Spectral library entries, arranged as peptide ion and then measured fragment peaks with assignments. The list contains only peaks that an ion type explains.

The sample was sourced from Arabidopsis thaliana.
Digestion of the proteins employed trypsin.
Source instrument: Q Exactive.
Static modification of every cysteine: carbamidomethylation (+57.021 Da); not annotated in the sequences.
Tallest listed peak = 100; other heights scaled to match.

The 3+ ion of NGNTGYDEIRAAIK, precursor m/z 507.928
336.237 29 y6 2+
400.751 20 y7 2+
458.266 26 y8 2+
539.796 46 y9 2+
568.313 100 y10 2+
618.835 79 y11 2+
704.360 56 y13 2+
800.497 30 y7
915.530 39 y8
How sure: high